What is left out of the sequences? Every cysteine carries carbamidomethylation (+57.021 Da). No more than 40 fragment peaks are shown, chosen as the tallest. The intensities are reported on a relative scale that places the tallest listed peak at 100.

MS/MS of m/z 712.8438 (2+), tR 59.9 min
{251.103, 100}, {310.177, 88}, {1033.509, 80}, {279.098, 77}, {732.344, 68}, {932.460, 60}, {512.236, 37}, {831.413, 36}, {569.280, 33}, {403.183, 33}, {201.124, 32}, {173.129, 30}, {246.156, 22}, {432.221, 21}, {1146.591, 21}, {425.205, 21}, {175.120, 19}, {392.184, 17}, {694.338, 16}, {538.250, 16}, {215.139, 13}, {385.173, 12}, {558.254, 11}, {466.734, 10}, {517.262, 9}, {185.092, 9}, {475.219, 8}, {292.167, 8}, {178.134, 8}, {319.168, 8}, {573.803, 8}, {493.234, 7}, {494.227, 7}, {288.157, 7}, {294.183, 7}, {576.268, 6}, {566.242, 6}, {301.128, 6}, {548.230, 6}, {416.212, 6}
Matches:
1. DYLTTVYHGEAR, probability 99%
Modified residues: none
Elemental formula: C63H93N17O21
Monoisotopic mass: 1423.6732 Da
Precursor mass error: -0.1 ppm
Share of listed intensity explained: 70%
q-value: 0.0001
From protein: Serpin domain-containing protein (100272177, A0A8R2LZA9)
Position in protein: 158-169
Protein's organism: Bombyx mori
Measured neutral mass: 1423.673 Da
Peak identities:
{251.103, 100} [a_2], {310.177, 88} [?], {1033.509, 80} [y_9], {279.098, 77} [b_2], {732.344, 68} [y_6], {932.460, 60} [y_8], {512.236, 37} [?], {831.413, 36} [y_7], {569.280, 33} [y_5], {403.183, 33} [?], {201.124, 32} [int TV], {173.129, 30} [int TV-28], {246.156, 22} [y_2], {432.221, 21} [y_4], {1146.591, 21} [y_10], {425.205, 21} [?], {175.120, 19} [y_1], {392.184, 17} [b_3], {694.338, 16} [?], {538.250, 16} [?], {215.139, 13} [int LT], {385.173, 12} [?], {558.254, 11} [?], {466.734, 10} [y_8^2+], {517.262, 9} [y_9^2+], {185.092, 9} [?], {475.219, 8} [b_4-18], {292.167, 8} [?], {178.134, 8} [?], {319.168, 8} [?], {573.803, 8} [y_10^2+], {493.234, 7} [b_4], {494.227, 7} [?], {288.157, 7} [?], {294.183, 7} [?], {576.268, 6} [b_5-18], {566.242, 6} [?], {301.128, 6} [int YH], {548.230, 6} [?], {416.212, 6} [y_7^2+]

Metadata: Species of origin: Bombyx mori. Sample conditions: material: whole animal; time: pupa, day 3 post-pupation; stage: pupa. Digestion: trypsin. Spectra were acquired by HCD fragmentation; the instrument was Orbitrap Exploris 480.